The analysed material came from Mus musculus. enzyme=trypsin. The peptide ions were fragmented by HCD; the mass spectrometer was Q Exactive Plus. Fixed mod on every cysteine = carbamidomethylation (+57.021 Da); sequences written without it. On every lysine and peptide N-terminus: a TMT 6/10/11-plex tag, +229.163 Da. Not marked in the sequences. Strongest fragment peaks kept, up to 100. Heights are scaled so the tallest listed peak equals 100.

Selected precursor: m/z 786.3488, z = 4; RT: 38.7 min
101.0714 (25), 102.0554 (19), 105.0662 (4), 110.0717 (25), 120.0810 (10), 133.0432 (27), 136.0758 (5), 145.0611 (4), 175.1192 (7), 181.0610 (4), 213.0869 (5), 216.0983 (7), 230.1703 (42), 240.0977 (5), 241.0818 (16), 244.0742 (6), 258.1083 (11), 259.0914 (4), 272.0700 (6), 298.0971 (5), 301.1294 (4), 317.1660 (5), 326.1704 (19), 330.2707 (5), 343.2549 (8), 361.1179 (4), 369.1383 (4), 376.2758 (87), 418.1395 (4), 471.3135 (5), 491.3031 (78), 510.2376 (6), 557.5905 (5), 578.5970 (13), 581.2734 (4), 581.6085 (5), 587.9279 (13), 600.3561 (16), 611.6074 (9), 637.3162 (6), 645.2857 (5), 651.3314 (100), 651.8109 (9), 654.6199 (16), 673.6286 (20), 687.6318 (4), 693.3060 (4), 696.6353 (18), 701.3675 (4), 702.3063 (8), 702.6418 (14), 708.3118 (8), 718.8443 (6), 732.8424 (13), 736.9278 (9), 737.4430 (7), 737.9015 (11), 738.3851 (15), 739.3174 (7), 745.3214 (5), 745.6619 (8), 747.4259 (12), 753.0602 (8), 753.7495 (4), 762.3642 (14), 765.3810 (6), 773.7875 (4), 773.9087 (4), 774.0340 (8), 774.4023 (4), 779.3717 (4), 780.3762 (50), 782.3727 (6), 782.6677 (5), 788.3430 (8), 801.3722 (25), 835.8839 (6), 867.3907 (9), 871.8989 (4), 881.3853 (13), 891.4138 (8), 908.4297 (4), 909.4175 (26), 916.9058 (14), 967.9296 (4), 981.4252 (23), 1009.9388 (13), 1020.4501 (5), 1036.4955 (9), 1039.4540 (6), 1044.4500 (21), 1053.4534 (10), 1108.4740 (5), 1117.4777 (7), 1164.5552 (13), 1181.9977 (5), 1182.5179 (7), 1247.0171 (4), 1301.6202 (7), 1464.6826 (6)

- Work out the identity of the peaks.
  101.0714 [immonium Q] | 102.0554 [immonium E] | 110.0717 [immonium H] | 120.0810 [immonium F] | 133.0432 [immonium C(cam)] | 136.0758 [immonium Y] | 145.0611 [GS internal] | 216.0983 [SQ internal] | 230.1703 [cleaved tag] | 240.0977 [QE-H2O internal] | 241.0818 [EE-H2O internal] | 258.1083 [QE internal] | 259.0914 [EE internal] | 298.0971 [HC internal] | 301.1294 [HY internal] | 317.1660 [y3-H2O(2+)] | 326.1704 [y3(2+)] | 343.2549 [b1] | 361.1179 [CAE internal] | 376.2758 [y1] | 418.1395 [CEQ internal] | 471.3135 [b2] | 491.3031 [y2] | 510.2376 [y6-H2O(2+)] | 587.9279 [b11(3+)] | 600.3561 [b3] | 611.6074 [b12(3+)] | 651.3314 [y3] | 654.6199 [b13(3+)] | 673.6286 [b14(3+)] | 702.6418 [b15(3+)] | 732.8424 [b9(2+)] | 745.3214 [b16(3+)] | 745.6619 [b16(3+) iso1] | 747.4259 [b4] | 762.3642 [y4-H2O] | 780.3762 [y4] | 788.3430 [b17(3+)] | 801.3722 [b10(2+)] | 881.3853 [b11(2+)] | 891.4138 [y5-H2O] | 909.4175 [y5] | 916.9058 [b12(2+)] | 981.4252 [b13(2+)] | 1009.9388 [b14(2+)] | 1020.4501 [y6-NH3] | 1036.4955 [b6] | 1044.4500 [b15-H2O(2+)] | 1053.4534 [b15(2+)] | 1108.4740 [b16-H2O(2+)] | 1117.4777 [b16(2+)] | 1164.5552 [b7] | 1181.9977 [b17(2+)] | 1301.6202 [b8] | 1464.6826 [b9]

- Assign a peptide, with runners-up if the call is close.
  IQEFCEQHYHCAEGSQEECDK, 99%

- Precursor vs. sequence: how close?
  Calc. m/z 786.3481, error +0.9 ppm.

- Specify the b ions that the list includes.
  b1, b2, b3, b4, b6, b7, b8, b9, b10, b11, b12, b13, b14, b15, b16 and b17.

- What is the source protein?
  Tyrosine aminotransferase (Tat, Q8QZR1), residues 434 to 454.

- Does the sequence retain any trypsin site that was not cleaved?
  Count: 0.